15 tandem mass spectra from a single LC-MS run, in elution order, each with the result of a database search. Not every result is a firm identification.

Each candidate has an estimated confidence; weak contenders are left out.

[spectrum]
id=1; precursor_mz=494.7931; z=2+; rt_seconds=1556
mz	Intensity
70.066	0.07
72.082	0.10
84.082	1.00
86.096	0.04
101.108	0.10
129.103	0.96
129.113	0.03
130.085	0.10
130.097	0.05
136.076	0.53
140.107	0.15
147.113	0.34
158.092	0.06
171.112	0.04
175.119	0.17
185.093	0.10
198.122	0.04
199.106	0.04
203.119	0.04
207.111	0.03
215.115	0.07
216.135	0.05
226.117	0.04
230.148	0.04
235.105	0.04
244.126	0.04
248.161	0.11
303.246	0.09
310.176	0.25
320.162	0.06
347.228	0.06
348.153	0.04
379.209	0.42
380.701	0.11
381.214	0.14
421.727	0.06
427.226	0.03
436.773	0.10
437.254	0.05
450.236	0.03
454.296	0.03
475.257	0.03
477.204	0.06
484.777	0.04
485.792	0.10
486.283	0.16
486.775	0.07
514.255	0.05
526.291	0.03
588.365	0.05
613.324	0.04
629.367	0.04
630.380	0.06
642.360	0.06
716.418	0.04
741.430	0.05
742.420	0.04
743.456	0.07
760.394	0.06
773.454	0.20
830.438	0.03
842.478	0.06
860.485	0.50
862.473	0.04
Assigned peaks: y1 +K at 147.113 | y2 +T at 248.161 | y3 +V at 347.228 | y5 +GK[Propionyl] at 588.365 | y7 +GA at 716.418 | y8 +G at 773.454 | y9 +S at 860.485 | b2 +KS at 216.135 | b7 at 642.360 | b8 +V at 741.430 | b9 +T at 842.478 | y1-H2O at 129.103 | y1-NH3 at 130.085 | y2-H2O at 230.148 | b2-H2O at 198.122 | b2-NH3 at 199.106 | a1 at 101.108 | precursor-H2O^2 at 485.792 | precursor-NH3^2 at 486.283 | imm(V) at 72.082 | imm(K-NH3) at 84.082
Suggested sequence: KSGGAGK[Propionyl]VTK
Confidence: 90%
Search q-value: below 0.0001

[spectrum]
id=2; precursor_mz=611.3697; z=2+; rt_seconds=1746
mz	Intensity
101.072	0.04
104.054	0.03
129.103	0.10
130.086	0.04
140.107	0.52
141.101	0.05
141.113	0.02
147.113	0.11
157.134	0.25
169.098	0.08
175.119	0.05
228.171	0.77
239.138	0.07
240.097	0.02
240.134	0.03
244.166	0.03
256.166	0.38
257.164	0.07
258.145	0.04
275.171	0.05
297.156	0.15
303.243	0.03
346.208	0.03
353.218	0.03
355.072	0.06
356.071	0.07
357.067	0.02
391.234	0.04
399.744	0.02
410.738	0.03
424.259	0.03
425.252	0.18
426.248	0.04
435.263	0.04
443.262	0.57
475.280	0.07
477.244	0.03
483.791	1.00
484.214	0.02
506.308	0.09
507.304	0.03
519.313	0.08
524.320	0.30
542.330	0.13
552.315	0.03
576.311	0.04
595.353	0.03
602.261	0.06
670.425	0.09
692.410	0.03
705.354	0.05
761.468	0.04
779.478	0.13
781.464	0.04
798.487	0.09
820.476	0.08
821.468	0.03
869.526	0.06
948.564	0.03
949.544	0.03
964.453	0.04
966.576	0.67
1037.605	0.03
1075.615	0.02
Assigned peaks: y1 +K at 147.113 | y2 +Q at 275.171 | y3 +A at 346.208 | y4 +P at 443.262 | y5 +V at 542.330 | y6 +K at 670.425 | y7 +Q at 798.487 | y7^2 at 399.744 | y8 +A at 869.526 | y8^2 at 435.263 | y9 +P at 966.576 | y9^2 at 483.791 | y10 +A at 1037.605 | y10^2 at 519.313 | b2 +K[Propionyl]A at 256.166 | b3 +P at 353.218 | b4 +A at 424.259 | b5 +Q at 552.315 | b7 +KV at 779.478 | y1-H2O at 129.103 | y1-NH3 at 130.086 | y2-NH3 at 258.145 | y4-H2O at 425.252 | y7-NH3 at 781.464 | y7-NH3^2 at 391.234 | y9-NH3 at 949.544 | y9-NH3^2 at 475.280 | b2-NH3 at 239.138 | b7-H2O at 761.468 | a1 at 157.134 | a2 at 228.171 | a5 at 524.320 | int. AP-CO at 141.101 | int. AP at 169.098 | int. APA at 240.134 | int. PAQ at 297.156 | imm(Q) at 101.072
Suggested sequence: K[Propionyl]APAQKVPAQK
Confidence: 90%
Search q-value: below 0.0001

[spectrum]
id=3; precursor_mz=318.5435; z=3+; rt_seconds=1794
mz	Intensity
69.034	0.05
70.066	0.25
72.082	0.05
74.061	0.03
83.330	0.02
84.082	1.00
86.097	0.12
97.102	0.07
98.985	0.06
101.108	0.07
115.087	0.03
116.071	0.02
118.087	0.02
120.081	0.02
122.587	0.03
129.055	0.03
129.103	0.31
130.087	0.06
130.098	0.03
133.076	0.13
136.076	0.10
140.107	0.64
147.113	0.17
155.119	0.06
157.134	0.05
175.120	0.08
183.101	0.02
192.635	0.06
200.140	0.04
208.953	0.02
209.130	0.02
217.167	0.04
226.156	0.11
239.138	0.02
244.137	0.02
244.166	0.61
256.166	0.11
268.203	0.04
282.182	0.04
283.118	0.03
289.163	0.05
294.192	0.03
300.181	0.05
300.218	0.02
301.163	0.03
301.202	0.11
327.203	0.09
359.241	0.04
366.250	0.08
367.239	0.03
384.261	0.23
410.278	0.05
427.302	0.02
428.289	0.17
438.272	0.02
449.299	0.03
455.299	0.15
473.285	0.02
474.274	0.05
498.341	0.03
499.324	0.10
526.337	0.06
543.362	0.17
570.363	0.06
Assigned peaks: y1 +K at 147.113 | y1^2 at 74.061 | y2 +P at 244.166 | y2^2 at 122.587 | y3 +K[Propionyl] at 428.289 | y4 +A at 499.324 | y5 +A at 570.363 | b2 +KA at 200.140 | b3 +K[Propionyl] at 384.261 | b3^2 at 192.635 | b4 +A at 455.299 | b5 +A at 526.337 | y1-H2O at 129.103 | y1-NH3 at 130.087 | y2-H2O at 226.156 | y3-H2O at 410.278 | b3-H2O at 366.250 | b3-NH3 at 367.239 | b4-NH3 at 438.272 | a1 at 101.108 | a4 at 427.302 | a5 at 498.341 | int. AK[Propionyl]A at 327.203 | imm(P) at 70.066 | imm(K-NH3) at 84.082
Suggested sequence: KAK[Propionyl]AAK[Propionyl]PK
Confidence: 40%
Other contenders: K[Propionyl]AKAAK[Propionyl]PK (25%); [Propionyl]-KAKAAK[Propionyl]PK (25%)
The fragments leave the site open.

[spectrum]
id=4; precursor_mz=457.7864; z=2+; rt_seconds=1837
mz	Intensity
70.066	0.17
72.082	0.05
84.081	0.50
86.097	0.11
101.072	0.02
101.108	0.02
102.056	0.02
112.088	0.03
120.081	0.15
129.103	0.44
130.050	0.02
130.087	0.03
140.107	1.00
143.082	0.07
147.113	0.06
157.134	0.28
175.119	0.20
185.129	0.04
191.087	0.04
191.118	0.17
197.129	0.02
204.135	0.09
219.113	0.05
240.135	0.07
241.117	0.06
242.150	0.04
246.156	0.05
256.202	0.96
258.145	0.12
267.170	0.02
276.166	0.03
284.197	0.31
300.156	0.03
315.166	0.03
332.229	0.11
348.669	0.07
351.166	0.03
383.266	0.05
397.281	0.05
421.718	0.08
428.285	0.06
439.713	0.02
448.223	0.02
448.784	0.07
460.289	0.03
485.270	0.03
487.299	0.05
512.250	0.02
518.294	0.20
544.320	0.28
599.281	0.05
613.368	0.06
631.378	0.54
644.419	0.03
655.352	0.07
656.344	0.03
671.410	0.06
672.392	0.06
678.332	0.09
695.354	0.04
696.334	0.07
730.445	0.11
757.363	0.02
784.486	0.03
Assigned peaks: y1 +K at 147.113 | y2 +G at 204.135 | y3 +K at 332.229 | y5 +GE at 518.294 | y6 +L at 631.378 | y7 +V at 730.445 | b2 +K[Propionyl]V at 284.197 | b3 +L at 397.281 | y1-H2O at 129.103 | y1-NH3 at 130.087 | y6-H2O at 613.368 | b2-NH3 at 267.170 | a1 at 157.134 | a2 at 256.202 | precursor-H2O^2 at 448.784 | int. LGE at 300.156 | int. GEK at 315.166 | imm(V) at 72.082 | imm(K-NH3) at 84.081 | imm(L/I) at 86.097 | imm(K) at 101.108 | imm(E) at 102.056
Suggested sequence: K[Propionyl]VLGEKGK
Confidence: 90%
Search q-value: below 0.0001

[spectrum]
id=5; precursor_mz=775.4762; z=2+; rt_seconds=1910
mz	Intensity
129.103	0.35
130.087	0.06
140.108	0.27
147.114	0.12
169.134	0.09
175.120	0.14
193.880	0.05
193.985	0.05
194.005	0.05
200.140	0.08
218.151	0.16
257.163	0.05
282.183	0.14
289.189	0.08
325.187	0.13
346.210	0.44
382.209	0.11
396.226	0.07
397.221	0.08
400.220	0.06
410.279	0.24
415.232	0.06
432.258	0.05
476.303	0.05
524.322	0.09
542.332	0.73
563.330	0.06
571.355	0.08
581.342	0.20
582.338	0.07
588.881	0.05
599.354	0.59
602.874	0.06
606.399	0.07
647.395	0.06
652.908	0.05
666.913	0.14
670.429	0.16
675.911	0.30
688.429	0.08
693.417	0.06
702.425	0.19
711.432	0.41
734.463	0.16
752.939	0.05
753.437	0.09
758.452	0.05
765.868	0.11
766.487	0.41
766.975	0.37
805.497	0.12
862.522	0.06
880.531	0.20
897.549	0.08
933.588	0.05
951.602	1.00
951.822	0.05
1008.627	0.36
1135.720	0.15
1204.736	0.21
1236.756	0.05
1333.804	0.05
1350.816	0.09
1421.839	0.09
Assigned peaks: y1 +K at 147.114 | y2 +A at 218.151 | y3 +A at 289.189 | y4 +G at 346.210 | y6 +PV at 542.332 | y7 +K at 670.429 | y9 +PK[Propionyl] at 951.602 | y9^2 at 476.303 | y10 +K[Propionyl] at 1135.720 | y11 +T at 1236.756 | y12^2 +G at 647.395 | y13 +G at 1350.816 | y13^2 at 675.911 | y14 +A at 1421.839 | y14^2 at 711.432 | b2 +KA at 200.140 | b3 +G at 257.163 | b5 +GT at 415.232 | b6 +K[Propionyl] at 599.354 | b8 +PK[Propionyl] at 880.531 | b9 +K at 1008.627 | b11 +PV at 1204.736 | b11^2 at 602.874 | b13^2 +GA at 666.913 | b14^2 +A at 702.425 | y1-H2O at 129.103 | y1-NH3 at 130.087 | y13-NH3 at 1333.804 | b5-H2O at 397.221 | b6-H2O at 581.342 | b8-H2O at 862.522 | b8-NH3^2 at 432.258 | b14-H2O^2 at 693.417 | a6 at 571.355 | precursor-NH3^2 at 766.975 | int. K[Propionyl]P at 282.183 | int. PVGA at 325.187 | int. PVGAA at 396.226 | int. GGTK[Propionyl] at 400.220 | int. PK[Propionyl]K at 410.279 | int. PK[Propionyl]KPV at 606.399
Suggested sequence: KAGGTK[Propionyl]PK[Propionyl]KPVGAAK
Confidence: 90%
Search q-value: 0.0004

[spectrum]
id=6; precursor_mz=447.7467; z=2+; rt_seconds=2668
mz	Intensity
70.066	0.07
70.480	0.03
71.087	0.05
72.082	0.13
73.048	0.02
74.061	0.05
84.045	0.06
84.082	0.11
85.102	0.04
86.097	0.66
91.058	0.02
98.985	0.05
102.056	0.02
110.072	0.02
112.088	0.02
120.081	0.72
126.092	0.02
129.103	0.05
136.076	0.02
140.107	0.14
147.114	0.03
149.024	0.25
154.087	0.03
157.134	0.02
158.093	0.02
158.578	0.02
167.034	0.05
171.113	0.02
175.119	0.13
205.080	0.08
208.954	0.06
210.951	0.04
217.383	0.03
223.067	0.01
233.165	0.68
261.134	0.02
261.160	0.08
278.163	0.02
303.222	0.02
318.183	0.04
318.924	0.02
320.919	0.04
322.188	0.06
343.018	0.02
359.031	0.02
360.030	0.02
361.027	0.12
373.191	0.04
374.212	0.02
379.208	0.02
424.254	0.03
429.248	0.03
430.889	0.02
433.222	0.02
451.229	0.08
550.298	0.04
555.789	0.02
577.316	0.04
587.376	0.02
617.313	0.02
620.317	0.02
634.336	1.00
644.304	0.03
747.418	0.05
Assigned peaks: y1 +R at 175.119 | y4 +MK[Propionyl]S at 577.316 | y5 +G at 634.336 | y6 +I at 747.418 | y6^2 at 374.212 | b2 +FI at 261.160 | b3 +G at 318.183 | y1-NH3 at 158.093 | y3-NH3 at 429.248 | y5-NH3 at 617.313 | a2 at 233.165 | int. IG at 171.113 | int. GMK[Propionyl] at 373.191 | imm(L/I) at 86.097 | imm(R-NH3) at 112.088 | imm(F) at 120.081
Suggested sequence: FIGMK[Propionyl]SR
Confidence: 90%
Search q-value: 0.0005

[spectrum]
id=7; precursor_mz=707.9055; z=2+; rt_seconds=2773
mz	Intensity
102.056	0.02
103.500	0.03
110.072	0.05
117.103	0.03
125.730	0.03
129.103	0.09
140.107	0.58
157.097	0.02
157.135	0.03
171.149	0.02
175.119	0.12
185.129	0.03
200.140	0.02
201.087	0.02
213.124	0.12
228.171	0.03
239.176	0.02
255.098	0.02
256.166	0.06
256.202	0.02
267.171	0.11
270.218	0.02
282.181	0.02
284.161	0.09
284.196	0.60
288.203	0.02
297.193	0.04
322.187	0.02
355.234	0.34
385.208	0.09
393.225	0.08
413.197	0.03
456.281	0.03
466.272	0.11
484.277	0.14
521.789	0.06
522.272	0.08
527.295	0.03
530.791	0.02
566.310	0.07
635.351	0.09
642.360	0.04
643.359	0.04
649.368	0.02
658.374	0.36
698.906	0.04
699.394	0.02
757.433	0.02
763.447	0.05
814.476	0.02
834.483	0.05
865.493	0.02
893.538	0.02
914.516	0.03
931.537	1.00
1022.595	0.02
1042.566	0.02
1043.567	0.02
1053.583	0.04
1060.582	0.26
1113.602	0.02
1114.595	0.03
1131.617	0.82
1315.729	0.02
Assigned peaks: y1 +R at 175.119 | y2 +F at 322.187 | y3 +A at 393.225 | y4 +E at 522.272 | y5 +I at 635.351 | y6 +K at 763.447 | y7 +A at 834.483 | y8 +P at 931.537 | y8^2 at 466.272 | y9 +E at 1060.582 | y9^2 at 530.791 | y10 +A at 1131.617 | y10^2 at 566.310 | y11 +K[Propionyl] at 1315.729 | y11^2 at 658.374 | b2 +VK[Propionyl] at 284.196 | b3 +A at 355.234 | b4 +E at 484.277 | b8 at 893.538 | b9 +E at 1022.595 | y8-NH3 at 914.516 | y9-H2O at 1042.566 | y9-H2O^2 at 521.789 | y10-H2O at 1113.602 | y10-NH3 at 1114.595 | y11-H2O^2 at 649.368 | b2-NH3 at 267.171 | a2 at 256.202 | a4 at 456.281 | precursor-H2O^2 at 698.906 | precursor-NH3^2 at 699.394 | int. AK at 200.140 | int. AE at 201.087 | int. K[Propionyl]A-CO at 228.171 | int. K[Propionyl]A at 256.166 | int. PAK at 297.193 | int. K[Propionyl]AE at 385.208 | imm(E) at 102.056 | y9-H2O iso1 at 1043.567
Suggested sequence: VK[Propionyl]AEPAKIEAFR
Confidence: 90%
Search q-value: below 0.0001

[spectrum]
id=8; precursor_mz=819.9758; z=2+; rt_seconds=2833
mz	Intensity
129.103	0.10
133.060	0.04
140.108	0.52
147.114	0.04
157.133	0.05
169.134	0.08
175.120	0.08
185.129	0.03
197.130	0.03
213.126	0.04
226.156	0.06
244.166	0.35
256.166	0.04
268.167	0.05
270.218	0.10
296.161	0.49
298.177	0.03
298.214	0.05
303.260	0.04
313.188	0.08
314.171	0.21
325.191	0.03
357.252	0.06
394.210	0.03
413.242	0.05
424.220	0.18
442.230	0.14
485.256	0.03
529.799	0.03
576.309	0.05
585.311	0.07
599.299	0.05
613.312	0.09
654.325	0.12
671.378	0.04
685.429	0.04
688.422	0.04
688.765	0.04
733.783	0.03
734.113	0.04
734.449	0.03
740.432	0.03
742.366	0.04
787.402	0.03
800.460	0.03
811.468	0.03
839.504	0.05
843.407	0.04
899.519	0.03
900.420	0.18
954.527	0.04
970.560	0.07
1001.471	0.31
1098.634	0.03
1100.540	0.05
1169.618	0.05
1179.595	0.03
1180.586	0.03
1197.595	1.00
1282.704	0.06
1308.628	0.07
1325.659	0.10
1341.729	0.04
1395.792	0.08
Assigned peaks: y1 +K at 147.114 | y2 +P at 244.166 | y3 +L at 357.252 | y6 +SQI at 685.429 | y7 +D at 800.460 | y8 +V at 899.519 | y9 +A at 970.560 | y10 +K at 1098.634 | y12 +DQ at 1341.729 | y12^2 at 671.378 | b2 +K[Propionyl]I at 298.214 | b3 +D at 413.242 | b6 +QKA at 740.432 | b7 +V at 839.504 | b8 +D at 954.527 | b10 +SQ at 1169.618 | b10^2 at 585.311 | b11 +I at 1282.704 | b12 +L at 1395.792 | y1-H2O at 129.103 | y2-H2O at 226.156 | b10-H2O^2 at 576.309 | a1 at 157.133 | a2 at 270.218 | precursor-NH3^2 at 811.468
Suggested sequence: K[Propionyl]IDQKAVDSQILPK
Confidence: 90%
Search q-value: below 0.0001

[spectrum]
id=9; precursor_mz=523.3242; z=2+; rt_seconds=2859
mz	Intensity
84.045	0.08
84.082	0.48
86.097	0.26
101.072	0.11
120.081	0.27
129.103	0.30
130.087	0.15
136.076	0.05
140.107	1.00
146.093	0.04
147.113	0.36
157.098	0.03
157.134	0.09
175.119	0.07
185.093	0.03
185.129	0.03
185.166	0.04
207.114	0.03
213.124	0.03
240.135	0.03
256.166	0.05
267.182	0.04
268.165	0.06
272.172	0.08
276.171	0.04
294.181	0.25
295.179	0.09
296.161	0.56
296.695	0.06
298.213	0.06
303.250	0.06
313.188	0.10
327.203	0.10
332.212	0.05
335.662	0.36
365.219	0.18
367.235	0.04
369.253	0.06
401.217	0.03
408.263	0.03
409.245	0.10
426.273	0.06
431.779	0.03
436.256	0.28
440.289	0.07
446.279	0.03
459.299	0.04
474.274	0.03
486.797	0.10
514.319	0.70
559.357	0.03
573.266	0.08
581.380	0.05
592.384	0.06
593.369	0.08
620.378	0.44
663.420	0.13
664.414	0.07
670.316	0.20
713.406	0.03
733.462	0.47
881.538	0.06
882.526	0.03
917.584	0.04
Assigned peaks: y1 +K at 147.113 | y2 +F at 294.181 | y3 +A at 365.219 | y4 +A at 436.256 | y5 +K[Propionyl] at 620.378 | y6 +I at 733.462 | y6^2 at 367.235 | y7 +K[Propionyl] at 917.584 | y7^2 at 459.299 | b2 +QK[Propionyl] at 313.188 | b3 +I at 426.273 | y1-H2O at 129.103 | y1-NH3 at 130.087 | y2-H2O at 276.171 | b2-H2O at 295.179 | b2-NH3 at 296.161 | b3-H2O at 408.263 | b3-NH3 at 409.245 | b4-H2O at 592.384 | b4-NH3 at 593.369 | b4-H2O^2 at 296.695 | b5-H2O at 663.420 | b5-H2O^2 at 332.212 | a1 at 101.072 | precursor-H2O^2 at 514.319 | int. K[Propionyl]A at 256.166 | int. K[Propionyl]I at 298.213 | int. K[Propionyl]AA at 327.203 | int. IK[Propionyl]A at 369.253 | int. IK[Propionyl]AA at 440.289 | int. K[Propionyl]AAF at 474.274 | imm(Q-NH3) at 84.045 | imm(K-NH3) at 84.082 | imm(L/I) at 86.097 | imm(F) at 120.081
Suggested sequence: QK[Propionyl]IK[Propionyl]AAFK
Confidence: 90%
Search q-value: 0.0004

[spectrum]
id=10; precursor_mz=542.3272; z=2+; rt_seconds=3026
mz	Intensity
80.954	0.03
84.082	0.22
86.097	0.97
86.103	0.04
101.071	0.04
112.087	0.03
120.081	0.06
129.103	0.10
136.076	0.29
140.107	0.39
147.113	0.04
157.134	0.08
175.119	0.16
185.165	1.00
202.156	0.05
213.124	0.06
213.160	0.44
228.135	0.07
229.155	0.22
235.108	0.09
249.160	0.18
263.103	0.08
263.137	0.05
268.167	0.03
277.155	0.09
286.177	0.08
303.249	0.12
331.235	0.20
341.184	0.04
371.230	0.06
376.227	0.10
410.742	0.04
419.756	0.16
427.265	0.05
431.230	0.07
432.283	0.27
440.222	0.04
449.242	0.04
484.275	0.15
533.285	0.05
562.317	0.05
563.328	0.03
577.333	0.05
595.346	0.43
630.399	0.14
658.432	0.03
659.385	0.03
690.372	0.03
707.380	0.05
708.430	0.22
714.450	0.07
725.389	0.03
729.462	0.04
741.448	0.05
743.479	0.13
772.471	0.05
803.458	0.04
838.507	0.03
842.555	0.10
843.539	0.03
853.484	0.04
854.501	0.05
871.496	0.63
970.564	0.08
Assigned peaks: y1 +K at 147.113 | y2 +K[Propionyl] at 331.235 | y3 +T at 432.283 | y4 +Y at 595.346 | y5 +L at 708.430 | y6 +Y at 871.496 | y7 +V at 970.564 | b2 +IV at 213.160 | b3 +Y at 376.227 | y1-H2O at 129.103 | y4-H2O at 577.333 | y6-H2O at 853.484 | a2 at 185.165 | int. YL-CO at 249.160 | int. VY at 263.137 | int. TK[Propionyl]-H2O at 268.167 | int. YL at 277.155 | int. TK[Propionyl] at 286.177 | int. YTK[Propionyl]-H2O at 431.230 | int. YLY at 440.222 | int. YTK[Propionyl] at 449.242 | imm(K-NH3) at 84.082 | imm(L/I) at 86.097 | imm(Y) at 136.076
Suggested sequence: IVYLYTK[Propionyl]K
Confidence: 90%
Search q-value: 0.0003

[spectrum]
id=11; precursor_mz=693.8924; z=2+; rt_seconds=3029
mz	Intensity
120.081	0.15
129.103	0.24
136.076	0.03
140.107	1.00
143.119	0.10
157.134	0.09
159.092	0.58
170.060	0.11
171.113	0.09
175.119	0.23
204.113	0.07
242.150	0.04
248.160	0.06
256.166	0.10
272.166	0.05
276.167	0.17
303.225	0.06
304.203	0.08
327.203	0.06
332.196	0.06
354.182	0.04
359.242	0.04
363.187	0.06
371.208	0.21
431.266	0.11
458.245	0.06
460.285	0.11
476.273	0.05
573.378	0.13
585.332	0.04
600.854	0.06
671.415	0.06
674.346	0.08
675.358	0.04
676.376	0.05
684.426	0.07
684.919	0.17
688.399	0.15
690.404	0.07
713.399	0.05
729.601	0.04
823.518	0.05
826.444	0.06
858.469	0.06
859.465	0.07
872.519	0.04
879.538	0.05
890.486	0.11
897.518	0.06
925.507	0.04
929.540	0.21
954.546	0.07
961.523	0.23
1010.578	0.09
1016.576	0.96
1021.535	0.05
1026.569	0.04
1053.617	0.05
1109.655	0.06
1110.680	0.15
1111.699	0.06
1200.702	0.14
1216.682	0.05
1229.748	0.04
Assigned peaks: y2 +TK at 248.160 | y3 +D at 363.187 | y4 +I at 476.273 | y6 +TI at 690.404 | y8 +AE at 890.486 | y9 +A at 961.523 | y11 +AK[Propionyl] at 1216.682 | b2 +AV at 171.113 | b3 +A at 242.150 | y1-H2O at 129.103 | b6-NH3^2 at 276.167 | a2 at 143.119
Suggested sequence: AVAK[Propionyl]AAETIIDTK
Confidence: 40%

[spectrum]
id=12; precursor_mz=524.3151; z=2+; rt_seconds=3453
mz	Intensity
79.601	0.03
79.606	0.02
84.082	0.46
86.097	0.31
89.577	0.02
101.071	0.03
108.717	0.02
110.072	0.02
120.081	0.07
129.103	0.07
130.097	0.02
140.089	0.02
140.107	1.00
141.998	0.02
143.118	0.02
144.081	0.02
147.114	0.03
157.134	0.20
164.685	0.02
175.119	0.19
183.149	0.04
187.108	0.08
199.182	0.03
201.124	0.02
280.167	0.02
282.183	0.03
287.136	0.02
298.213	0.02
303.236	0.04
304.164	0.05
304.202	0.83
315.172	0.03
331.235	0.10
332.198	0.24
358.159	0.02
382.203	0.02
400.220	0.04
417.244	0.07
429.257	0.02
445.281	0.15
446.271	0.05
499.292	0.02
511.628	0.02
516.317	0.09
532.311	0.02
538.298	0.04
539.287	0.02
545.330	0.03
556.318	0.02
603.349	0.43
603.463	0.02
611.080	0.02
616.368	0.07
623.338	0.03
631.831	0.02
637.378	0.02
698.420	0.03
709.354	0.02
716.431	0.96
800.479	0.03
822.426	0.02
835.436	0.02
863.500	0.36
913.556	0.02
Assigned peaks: y1 +R at 175.119 | y2 +E at 304.164 | y3 +L at 417.244 | y4 +V at 516.317 | y5 +S at 603.349 | y6 +L at 716.431 | y7 +F at 863.500 | b2 +K[Propionyl]F at 332.198 | b3 +L at 445.281 | b4 +S at 532.311 | y2-NH3 at 287.136 | y3-NH3 at 400.220 | y4-NH3 at 499.292 | y6-H2O at 698.420 | b2-NH3 at 315.172 | a1 at 157.134 | a2 at 304.202 | int. SV at 187.108 | int. LS at 201.124 | imm(L/I) at 86.097 | imm(F) at 120.081
Suggested sequence: K[Propionyl]FLSVLER
Confidence: 90%
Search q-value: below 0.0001

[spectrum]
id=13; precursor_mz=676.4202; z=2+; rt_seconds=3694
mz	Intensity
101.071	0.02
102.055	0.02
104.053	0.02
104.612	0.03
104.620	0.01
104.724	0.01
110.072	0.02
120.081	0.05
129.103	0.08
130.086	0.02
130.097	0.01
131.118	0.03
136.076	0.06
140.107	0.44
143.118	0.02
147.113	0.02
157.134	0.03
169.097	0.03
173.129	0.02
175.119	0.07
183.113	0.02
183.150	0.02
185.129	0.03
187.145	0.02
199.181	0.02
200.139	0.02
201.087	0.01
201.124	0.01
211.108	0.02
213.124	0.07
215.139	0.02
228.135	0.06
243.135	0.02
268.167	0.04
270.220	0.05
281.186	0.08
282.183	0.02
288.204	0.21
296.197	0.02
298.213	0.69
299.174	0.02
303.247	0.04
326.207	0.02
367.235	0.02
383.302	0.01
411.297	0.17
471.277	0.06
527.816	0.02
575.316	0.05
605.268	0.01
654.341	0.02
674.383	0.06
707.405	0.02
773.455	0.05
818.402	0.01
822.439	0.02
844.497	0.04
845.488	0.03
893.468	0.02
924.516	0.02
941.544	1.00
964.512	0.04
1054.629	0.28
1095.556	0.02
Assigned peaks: y1 +R at 175.119 | y2 +L at 288.204 | y5 +TAD at 575.316 | y6 +V at 674.383 | y7 +V at 773.455 | y8 +A at 844.497 | y9 +P at 941.544 | y9^2 at 471.277 | y10 +L at 1054.629 | y10^2 at 527.816 | b2 +LK[Propionyl] at 298.213 | b3 +L at 411.297 | y9-NH3 at 924.516 | b2-NH3 at 281.186 | a2 at 270.220 | a3 at 383.302 | int. PA at 169.097 | int. VT-CO at 173.129 | int. VT-H2O at 183.113 | int. VT at 201.124 | int. PAV at 268.167 | int. LPA at 282.183 | int. PAVV at 367.235
Suggested sequence: LK[Propionyl]LPAVVTADLR
Confidence: 90%
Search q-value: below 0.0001

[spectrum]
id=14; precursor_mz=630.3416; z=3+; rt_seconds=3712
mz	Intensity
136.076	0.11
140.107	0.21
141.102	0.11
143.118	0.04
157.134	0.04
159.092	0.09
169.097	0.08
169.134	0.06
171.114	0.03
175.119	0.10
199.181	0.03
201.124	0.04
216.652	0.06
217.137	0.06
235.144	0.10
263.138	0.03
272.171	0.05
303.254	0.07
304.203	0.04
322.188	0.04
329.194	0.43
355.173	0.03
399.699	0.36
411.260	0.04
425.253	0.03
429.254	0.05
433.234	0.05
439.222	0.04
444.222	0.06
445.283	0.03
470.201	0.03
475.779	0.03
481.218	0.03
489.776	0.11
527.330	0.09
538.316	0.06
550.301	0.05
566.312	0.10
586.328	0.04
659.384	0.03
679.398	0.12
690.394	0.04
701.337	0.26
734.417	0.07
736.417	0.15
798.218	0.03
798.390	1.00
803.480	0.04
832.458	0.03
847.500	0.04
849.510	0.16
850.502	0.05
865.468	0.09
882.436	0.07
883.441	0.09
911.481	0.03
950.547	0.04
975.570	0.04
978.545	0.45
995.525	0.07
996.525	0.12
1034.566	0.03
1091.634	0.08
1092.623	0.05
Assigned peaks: y1 +R at 175.119 | y2 +P at 272.171 | y3 +G at 329.194 | y4 +D at 444.222 | y6 +AW at 701.337 | y7 +P at 798.390 | y7^2 at 399.699 | y8 +I at 911.481 | b3 +LMK[Propionyl] at 429.254 | b4 +H at 566.312 | b5 +L at 679.398 | b6 +G at 736.417 | b7 +L at 849.510 | b7^2 at 425.253 | b8 +E at 978.545 | b8^2 at 489.776 | b9 +I at 1091.634 | b10-NH3^2 at 586.328 | a2 at 217.137 | a4 at 538.316 | a8 at 950.547 | int. PA-CO at 141.102 | int. LG-CO at 143.118 | int. PA at 169.097 | int. LG at 171.114 | int. K[Propionyl]H at 322.188 | int. PAWD at 470.201 | imm(W) at 159.092
Suggested sequence: LMK[Propionyl]HLGLEIPAWDGPR
Confidence: 90%
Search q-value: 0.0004

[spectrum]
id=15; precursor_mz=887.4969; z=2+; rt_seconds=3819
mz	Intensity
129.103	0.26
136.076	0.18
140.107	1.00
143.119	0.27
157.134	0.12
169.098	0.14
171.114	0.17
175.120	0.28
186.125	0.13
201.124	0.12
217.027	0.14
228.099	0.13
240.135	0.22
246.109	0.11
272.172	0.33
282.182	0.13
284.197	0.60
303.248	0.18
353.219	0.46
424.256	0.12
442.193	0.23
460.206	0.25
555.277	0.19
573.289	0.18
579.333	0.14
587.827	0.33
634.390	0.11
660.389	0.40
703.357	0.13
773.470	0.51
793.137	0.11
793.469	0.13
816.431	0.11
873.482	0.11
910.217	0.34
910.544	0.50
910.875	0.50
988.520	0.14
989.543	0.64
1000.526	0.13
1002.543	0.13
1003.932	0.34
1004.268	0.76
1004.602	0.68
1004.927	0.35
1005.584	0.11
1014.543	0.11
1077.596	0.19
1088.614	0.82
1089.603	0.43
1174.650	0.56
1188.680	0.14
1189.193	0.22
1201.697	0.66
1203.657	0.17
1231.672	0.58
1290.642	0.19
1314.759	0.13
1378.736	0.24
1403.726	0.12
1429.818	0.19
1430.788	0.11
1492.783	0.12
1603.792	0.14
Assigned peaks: y1 +R at 175.120 | y5 at 660.389 | y6 +L at 773.470 | y8 +TD at 989.543 | y9 +V at 1088.614 | y10 +I at 1201.697 | y12 +DI at 1429.818 | b3 +TGS at 246.109 | b5 +VD at 460.206 | b6 +I at 573.289 | b3-H2O at 228.099 | b5-H2O at 442.193 | b6-H2O at 555.277
Suggested sequence: TGSVDIIVTDLPFGK[Propionyl]R
Confidence: 90%
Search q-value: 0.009

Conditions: Sample: Homo sapiens. Sample details: strain: U2OS; material: cells (histone gel bands from total extract). Enzyme used for proteolysis: trypsin. Instrument and fragmentation method: Q Exactive HF, HCD.